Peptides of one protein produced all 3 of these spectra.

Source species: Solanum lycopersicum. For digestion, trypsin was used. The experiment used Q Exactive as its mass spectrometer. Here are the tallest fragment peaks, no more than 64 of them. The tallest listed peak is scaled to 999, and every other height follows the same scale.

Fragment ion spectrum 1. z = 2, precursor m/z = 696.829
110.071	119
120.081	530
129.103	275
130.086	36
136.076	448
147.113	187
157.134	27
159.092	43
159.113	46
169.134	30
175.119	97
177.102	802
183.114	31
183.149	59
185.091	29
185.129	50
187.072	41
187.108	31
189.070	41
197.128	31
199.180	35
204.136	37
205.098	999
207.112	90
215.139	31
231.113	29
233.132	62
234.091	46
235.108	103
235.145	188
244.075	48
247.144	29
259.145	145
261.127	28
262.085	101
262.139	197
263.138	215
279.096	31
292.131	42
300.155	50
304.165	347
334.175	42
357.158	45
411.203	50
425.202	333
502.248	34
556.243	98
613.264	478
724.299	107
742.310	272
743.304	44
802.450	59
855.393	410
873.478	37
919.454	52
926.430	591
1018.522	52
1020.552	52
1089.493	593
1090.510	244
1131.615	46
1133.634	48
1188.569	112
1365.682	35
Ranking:
- GFVYALEGMYDK (prob. 0.99)
Interpreted peaks: y1 at 147.113, y2 at 262.139, y3 at 425.202, y4 at 556.243, y5 at 613.264, y6 at 742.310, y7 at 855.393, y8 at 926.430, y9 at 1089.493, y10 at 1188.569, b2 at 205.098, b3 at 304.165, y1-H2O at 129.103, y1-NH3 at 130.086, y6-H2O at 724.299, a2 at 177.102, AL-CO internal at 157.134, AL internal at 185.129, EG internal at 187.072, GM internal at 189.070, YA-CO internal at 207.112, YA internal at 235.108, VY-CO internal at 235.145, FV internal at 247.144, VY internal at 263.138, YD internal at 279.096, LEG internal at 300.155, VYA internal at 334.175, imm F at 120.081, imm Y at 136.076

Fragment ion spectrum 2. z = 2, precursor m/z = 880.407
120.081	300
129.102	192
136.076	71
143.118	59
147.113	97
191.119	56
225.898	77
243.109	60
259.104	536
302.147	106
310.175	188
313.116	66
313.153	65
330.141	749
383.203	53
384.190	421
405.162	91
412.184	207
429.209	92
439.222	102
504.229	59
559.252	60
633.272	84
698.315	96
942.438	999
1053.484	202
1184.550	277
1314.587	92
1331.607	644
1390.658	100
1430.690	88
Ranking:
- SGNAVFNQPFC(+57.02)VEYK (prob. 0.99)
Interpreted peaks: y1 at 147.113, y2 at 310.175, y3 at 439.222, y5 at 698.315, y7 at 942.438, y9 at 1184.550, y10 at 1331.607, b3 at 259.104, b4 at 330.141, b5 at 429.209, y1-H2O at 129.102, y10-NH3 at 1314.587, b4-NH3 at 313.116, b5-NH3 at 412.184, b6-NH3 at 559.252, a4 at 302.147, NQ internal at 243.109, PFC(+57.02) internal at 405.162, PFC(+57.02)V internal at 504.229, PFC(+57.02)VE internal at 633.272, imm F at 120.081, imm Y at 136.076

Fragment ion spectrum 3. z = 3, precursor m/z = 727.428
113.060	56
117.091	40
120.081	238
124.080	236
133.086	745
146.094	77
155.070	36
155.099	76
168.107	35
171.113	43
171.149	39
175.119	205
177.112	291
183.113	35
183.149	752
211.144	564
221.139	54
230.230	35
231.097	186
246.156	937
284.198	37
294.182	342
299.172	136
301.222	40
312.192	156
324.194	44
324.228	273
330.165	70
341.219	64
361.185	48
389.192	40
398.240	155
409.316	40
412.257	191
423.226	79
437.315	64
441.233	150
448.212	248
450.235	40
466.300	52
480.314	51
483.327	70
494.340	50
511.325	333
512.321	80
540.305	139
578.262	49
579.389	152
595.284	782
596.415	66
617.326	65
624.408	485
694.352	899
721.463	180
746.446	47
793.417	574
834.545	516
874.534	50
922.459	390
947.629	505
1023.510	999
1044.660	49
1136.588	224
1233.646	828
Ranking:
- LGIQVLPLLPITEVVFSDAR (prob. 0.99)
Interpreted peaks: y1 at 175.119, y2 at 246.156, y3 at 361.185, y4 at 448.212, y5 at 595.284, y6 at 694.352, y7 at 793.417, y8 at 922.459, y9 at 1023.510, y10 at 1136.588, y11 at 1233.646, y11++ at 617.326, b2 at 171.113, b3 at 284.198, b4 at 412.257, b5 at 511.325, b6 at 624.408, b7 at 721.463, b8 at 834.545, b9 at 947.629, y5-NH3 at 578.262, a5 at 483.327, a6 at 596.415, LP-CO internal at 183.149, LP internal at 211.144, TE internal at 231.097, PIT-H2O internal at 294.182, GIQ internal at 299.172, PIT internal at 312.192, LPL internal at 324.228, TEV internal at 330.165, IQV internal at 341.219, GIQV internal at 398.240, LPLL internal at 437.315, PITE internal at 441.233, PITEV internal at 540.305, imm F at 120.081

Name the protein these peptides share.
glucan endo-1,3-beta-D-glucosidase (LOC101257148, A0A3Q7FJX9).

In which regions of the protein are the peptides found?
SGNAVFNQPFCVEYK (276-290), LGIQVLPLLPITEVVFSDAR (629-648), GFVYALEGMYDK (672-683).

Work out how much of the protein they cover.
47 of 733 residues (6%).